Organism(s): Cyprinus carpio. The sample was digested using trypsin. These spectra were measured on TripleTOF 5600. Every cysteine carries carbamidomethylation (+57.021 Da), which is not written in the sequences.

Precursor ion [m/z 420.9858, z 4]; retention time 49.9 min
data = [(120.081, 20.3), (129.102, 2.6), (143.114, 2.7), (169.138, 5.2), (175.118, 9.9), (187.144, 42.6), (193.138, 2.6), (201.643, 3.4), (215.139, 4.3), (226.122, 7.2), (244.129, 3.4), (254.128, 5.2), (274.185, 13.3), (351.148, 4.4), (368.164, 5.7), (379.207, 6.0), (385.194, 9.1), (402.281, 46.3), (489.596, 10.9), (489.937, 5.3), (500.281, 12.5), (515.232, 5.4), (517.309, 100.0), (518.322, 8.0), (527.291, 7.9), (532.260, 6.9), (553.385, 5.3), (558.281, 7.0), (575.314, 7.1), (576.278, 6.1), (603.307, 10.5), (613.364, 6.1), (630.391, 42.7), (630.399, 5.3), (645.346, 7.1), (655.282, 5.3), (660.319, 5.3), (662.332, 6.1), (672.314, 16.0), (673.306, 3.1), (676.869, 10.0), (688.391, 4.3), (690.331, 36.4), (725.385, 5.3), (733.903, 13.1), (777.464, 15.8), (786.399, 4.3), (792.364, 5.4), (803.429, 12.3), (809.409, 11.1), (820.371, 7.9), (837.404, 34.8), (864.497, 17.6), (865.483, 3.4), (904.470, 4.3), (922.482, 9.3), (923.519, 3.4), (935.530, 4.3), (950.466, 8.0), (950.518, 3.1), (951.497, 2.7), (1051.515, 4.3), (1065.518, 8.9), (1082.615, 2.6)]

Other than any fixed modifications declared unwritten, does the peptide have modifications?
No, none.

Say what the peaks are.
175.118 y1 +R; 274.185 y2 +V; 402.281 y3 +K; 201.643 y3^2+; 517.309 y4 +D; 630.391 y5 +I; 777.464 y6 +F; 864.497 y7 +S; 935.530 y8 +A; 1082.615 y9 +F; 676.869 y11^2+ +NR; 733.903 y12^2+ +N; 489.596 y12^3+; 527.291 y13^3+ +L; 215.139 b2 +TL; 904.470 b8; 1051.515 b9 +F; 500.281 y4-NH3; 613.364 y5-NH3; 725.385 y12-NH3^2+; 187.144 a2; 244.129 DK internal; 385.194 NNR internal; 532.260 NNRF internal; 120.081 immonium F

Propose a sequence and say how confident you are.
TLNNRFASFIDKVR
Assignment confidence: near certain

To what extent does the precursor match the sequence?
The m/z calculates to 420.9850, so the error is +2.0 ppm.

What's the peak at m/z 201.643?
m/z 201.643 corresponds to y3^2+, i.e. the last 3 residues (KVR), charge 2+.